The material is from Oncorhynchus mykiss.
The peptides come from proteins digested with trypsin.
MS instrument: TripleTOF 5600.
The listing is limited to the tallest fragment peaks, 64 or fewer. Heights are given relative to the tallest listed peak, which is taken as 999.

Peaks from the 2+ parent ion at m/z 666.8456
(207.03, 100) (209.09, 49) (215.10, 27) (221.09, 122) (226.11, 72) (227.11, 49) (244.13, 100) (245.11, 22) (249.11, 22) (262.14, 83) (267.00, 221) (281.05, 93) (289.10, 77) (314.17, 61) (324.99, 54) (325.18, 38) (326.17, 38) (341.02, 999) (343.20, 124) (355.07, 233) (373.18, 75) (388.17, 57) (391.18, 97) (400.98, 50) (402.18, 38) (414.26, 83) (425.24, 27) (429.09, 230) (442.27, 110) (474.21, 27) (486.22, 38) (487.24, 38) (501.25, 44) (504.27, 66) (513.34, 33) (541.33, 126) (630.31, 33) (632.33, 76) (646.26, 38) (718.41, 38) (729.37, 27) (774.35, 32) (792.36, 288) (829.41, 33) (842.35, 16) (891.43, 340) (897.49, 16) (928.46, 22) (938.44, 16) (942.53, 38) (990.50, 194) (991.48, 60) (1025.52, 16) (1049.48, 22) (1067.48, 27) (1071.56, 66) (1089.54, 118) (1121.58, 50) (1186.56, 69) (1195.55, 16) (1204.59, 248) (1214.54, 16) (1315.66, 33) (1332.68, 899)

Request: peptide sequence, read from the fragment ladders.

Neutral mass 1331.677 Da (precursor m/z 666.8456, 2+).

The y ions, taken from the C-terminus, build up from water plus a proton (19.018):
y2 262.14: +243.12 = perhaps D + K, or R + S (order unknown)
y3 391.18: +129.04 = E
y4 504.27: +113.09 = L/I
y5 632.33: +128.06 = Q
y6 792.36: +160.03 = C(+57.02)
y7 891.43: +99.07 = V
y8 990.50: +99.07 = V
y10 1204.59: +214.09 = perhaps D + V (order unknown)
Remaining mass between the last y ion and MH+: 128.09 = K

We read the b series from the N-terminus, starting from a proton (1.007):
b2 244.13: +243.12 = perhaps D + K, or R + S (order unknown)
b3 343.20: +99.07 = V
b4 442.27: +99.07 = V
b5 541.33: +99.06 = V
b7 829.41: +288.08 = perhaps C(+57.02) + Q (order unknown)
b(n) 1186.56: +357.15 = a gap that this step does not resolve
Remainder from the last b ion to MH+ minus water: 128.11 = K

b 244.13 plus y 1204.59 differs from the neutral mass plus two protons by 115.03 = D
b 1186.56 plus y 262.14 differs from the neutral mass plus two protons by 115.01 = D

Matched to KDVVVC(cam)QIEDK, 1331.676 Da calc. The masses do not tell L from I, so that choice is not read from the ladders.

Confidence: confident
Labelled peaks: y2 = 262.14, y3 = 391.18, y4 = 504.27, y5 = 632.33, y6 = 792.36, y7 = 891.43, y8 = 990.50, y9 = 1089.54, y10 = 1204.59, b2 = 244.13, b3 = 343.20, b4 = 442.27, b5 = 541.33, b7 = 829.41, b8 = 942.53, b9 = 1071.56, b10 = 1186.56, y2-NH3 = 245.11, y3-H2O = 373.18, y4-NH3 = 487.24, y6-H2O = 774.35, y6-NH3++ = 388.17, b2-H2O = 226.11, b3-H2O = 325.18, b3-NH3 = 326.17, b4-NH3 = 425.24, prec = 1332.68, int(DVV) = 314.17, int(QIED) = 486.22, int(VC(cam)QI) = 501.25